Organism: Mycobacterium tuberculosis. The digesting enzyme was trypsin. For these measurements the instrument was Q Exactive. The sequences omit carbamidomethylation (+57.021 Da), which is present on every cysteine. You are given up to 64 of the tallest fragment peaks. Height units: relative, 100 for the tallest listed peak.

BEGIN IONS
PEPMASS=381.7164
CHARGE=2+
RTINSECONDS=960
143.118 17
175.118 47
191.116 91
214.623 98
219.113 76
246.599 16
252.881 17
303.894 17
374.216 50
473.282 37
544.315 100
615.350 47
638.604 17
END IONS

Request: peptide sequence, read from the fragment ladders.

The neutral mass calculated from the precursor m/z 381.7164 and charge 2+ is 761.418 Da.

y series | from C-terminus | start H2O + H+ (19.018):
y1 175.118: +156.100 = R
y3 374.216: +199.098 = a gap (could be A + Q, in either order)
y4 473.282: +99.066 = V
y5 544.315: +71.033 = A
y6 615.350: +71.035 = A
How far from the last y ion to MH+? 147.08 = F

Partial sequence: FAAV(199.098 Da)R.

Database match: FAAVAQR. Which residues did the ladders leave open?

199.098 Da is AQ, whose residues add up to 199.096.
Peptide mass: 761.418 Da (calculated).

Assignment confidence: near certain
Peak identities: 175.118 -> y1, 191.116 -> a2, 219.113 -> b2, 374.216 -> y3, 473.282 -> y4, 544.315 -> y5, 615.350 -> y6